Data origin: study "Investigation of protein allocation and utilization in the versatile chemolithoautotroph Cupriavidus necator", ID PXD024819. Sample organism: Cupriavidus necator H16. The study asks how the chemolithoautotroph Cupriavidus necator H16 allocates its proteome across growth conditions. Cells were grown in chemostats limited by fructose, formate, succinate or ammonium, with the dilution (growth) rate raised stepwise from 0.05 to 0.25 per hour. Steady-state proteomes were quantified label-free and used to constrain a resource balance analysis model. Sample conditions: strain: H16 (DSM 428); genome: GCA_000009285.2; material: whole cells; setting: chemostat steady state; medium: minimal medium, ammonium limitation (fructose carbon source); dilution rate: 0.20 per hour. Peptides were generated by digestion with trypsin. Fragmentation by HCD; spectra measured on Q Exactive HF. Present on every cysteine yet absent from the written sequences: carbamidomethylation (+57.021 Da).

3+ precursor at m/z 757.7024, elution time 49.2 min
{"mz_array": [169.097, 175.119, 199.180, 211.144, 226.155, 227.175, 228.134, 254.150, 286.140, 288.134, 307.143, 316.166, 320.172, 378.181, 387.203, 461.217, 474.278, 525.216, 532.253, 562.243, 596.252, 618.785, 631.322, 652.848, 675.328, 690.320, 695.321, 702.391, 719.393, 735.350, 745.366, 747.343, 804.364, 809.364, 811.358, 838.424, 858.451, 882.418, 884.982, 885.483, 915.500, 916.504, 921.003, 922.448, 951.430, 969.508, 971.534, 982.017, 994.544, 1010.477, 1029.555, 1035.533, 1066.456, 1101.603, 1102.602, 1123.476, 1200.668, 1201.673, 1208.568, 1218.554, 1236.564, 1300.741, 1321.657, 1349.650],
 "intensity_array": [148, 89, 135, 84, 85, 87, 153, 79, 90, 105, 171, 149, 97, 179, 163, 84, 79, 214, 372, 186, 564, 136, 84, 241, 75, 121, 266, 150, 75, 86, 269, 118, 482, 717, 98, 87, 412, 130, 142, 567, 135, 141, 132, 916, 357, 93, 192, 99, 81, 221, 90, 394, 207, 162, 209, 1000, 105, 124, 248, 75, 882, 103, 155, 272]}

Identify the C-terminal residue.
K = lysine.

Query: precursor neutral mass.
2270.085 Da, obtained as 3 × (m/z − 1.00728).

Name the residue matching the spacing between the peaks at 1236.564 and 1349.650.
Between the peaks lies a gap of 113.086, matching leucine or isoleucine (L/I), for which the residue mass is 113.084.

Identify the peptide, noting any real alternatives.
RYPDASGGFN(+0.98)GLILNVAM(+15.99)ACK
Posterior probability: 99%

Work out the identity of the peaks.
199.180 [int(LI-CO)], 227.175 [int(LI)], 228.134 [int(LN)], 286.140 [int(N(+0.98)GL)], 307.143 [y2], 320.172 [b2], 378.181 [y3], 461.217 [y4-CH4SO], 525.216 [y4], 532.253 [b4], 562.243 [b11²⁺], 596.252 [y5], 618.785 [b12²⁺], 631.322 [y6-CH4SO], 675.328 [b13²⁺], 690.320 [b6], 695.321 [y6], 745.366 [y7-CH4SO], 747.343 [b7], 804.364 [b8], 809.364 [y7], 838.424 [b16²⁺], 858.451 [y8-CH4SO], 922.448 [y8], 951.430 [b9], 971.534 [y9-CH4SO], 1035.533 [y9], 1066.456 [b10], 1123.476 [b11], 1208.568 [a12], 1218.554 [b12-H2O], 1236.564 [b12], 1321.657 [a13], 1349.650 [b13]

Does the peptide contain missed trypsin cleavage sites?
The missed-cleavage count is 1, with no cut after R1.

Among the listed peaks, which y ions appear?
y2, y3, y4, y5, y6, y7, y8 and y9.

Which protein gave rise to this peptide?
Fructose-1,6-bisphosphatase class 1 2 (fbp2, P19911), residues 19 to 39 (not unique: other genes encoding it, 1).

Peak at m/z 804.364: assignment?
Ion: b8. m/z: 804.364. Corresponds to the first 8 residues (RYPDASGG), charge 1+.